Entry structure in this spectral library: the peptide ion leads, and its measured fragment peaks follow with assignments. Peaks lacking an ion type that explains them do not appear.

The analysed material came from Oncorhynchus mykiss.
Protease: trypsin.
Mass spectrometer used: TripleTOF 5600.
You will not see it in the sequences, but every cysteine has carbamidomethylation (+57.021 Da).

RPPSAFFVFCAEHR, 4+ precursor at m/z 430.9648
219.149   24 internal FV-CO,
247.143   15 internal FV,
254.165   9 b2,
295.148   19 y2-NH3,
312.178   4 y2,
420.231   16 b4-H2O,
438.251   28 b4,
441.228   10 y3,
459.718   19 y7^2,
491.269   13 b5-H2O,
509.284   100 b5,
512.258   28 y4,
638.338   6 b6-H2O,
656.346   46 b6,
672.289   24 y5,
785.406   6 b7-H2O,
803.426   13 b7,
819.359   24 y6,
918.424   4 y7
Match confidence: near certain

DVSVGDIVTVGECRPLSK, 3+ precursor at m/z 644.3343
201.124   10 internal VT,
215.107   16 b2,
229.116   6 internal DI,
284.122   33 b3-H2O,
383.194   10 b4-H2O,
523.270   6 y9^2,
573.806   10 y10^2,
623.333   7 y11^2,
679.878   11 y12^2,
737.383   8 y13^2,
760.410   16 y6,
765.894   56 y14^2,
889.445   8 y7,
946.474   100 y8,
1045.554   41 y9,
1146.588   80 y10,
1245.667   33 y11,
1716.903   63 y16
Match confidence: near certain